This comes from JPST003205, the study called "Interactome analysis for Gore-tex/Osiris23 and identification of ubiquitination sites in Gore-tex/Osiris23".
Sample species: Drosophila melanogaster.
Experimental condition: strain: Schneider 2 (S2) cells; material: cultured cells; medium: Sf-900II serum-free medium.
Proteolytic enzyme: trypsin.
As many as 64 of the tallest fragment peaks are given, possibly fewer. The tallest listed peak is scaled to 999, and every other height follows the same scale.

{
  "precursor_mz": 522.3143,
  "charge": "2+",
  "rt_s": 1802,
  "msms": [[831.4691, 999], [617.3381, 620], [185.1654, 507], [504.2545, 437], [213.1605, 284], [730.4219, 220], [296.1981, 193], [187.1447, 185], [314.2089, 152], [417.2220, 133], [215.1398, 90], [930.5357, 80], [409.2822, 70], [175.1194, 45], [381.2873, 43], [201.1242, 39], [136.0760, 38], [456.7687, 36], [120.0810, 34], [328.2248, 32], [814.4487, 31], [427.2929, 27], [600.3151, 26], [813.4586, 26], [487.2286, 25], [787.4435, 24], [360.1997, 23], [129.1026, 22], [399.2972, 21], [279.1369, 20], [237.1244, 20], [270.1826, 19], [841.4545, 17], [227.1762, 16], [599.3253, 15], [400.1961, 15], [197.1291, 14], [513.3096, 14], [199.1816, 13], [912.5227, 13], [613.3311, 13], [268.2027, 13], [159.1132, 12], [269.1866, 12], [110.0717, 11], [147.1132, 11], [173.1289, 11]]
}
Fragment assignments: y1 at 175.1194 | y3 at 360.1997 | y4 at 417.2220 | y5 at 504.2545 | y6 at 617.3381 | y7 at 730.4219 | y8 at 831.4691 | y9 at 930.5357 | b2 at 213.1605 | b3 at 314.2089 | b4 at 427.2929 | y4-NH3 at 400.1961 | y5-NH3 at 487.2286 | y6-H2O at 599.3253 | y6-NH3 at 600.3151 | y8-H2O at 813.4586 | y8-NH3 at 814.4487 | y9-H2O at 912.5227 | y9-H2O++ at 456.7687 | b3-H2O at 296.1981 | b4-H2O at 409.2822 | a2 at 185.1654 | a4 at 399.2972 | precursor-H2O++ at 513.3096 | internal-VT-CO at 173.1289 | internal-TI-CO at 187.1447 | internal-TI-H2O at 197.1291 | internal-IL-CO at 199.1816 | internal-VT at 201.1242 | internal-TI at 215.1398 | internal-IL at 227.1762 | internal-TIL at 328.2248
Shortlist:
- IVTILSGGQR [almost certain]
Mods: none
Formula: C45H82N14O14
Calculated mass: 1042.6135 Da
Mass error: +0.5 ppm
Share of listed intensity explained: 93%
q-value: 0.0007
Protein: RH72958p (Dmel\CG2076, Q9VZ34)
Location: 330-339
Protein's organism: Drosophila melanogaster
Observed mass: 1042.614 Da
Order not fixed by the main ion series: G8-Q9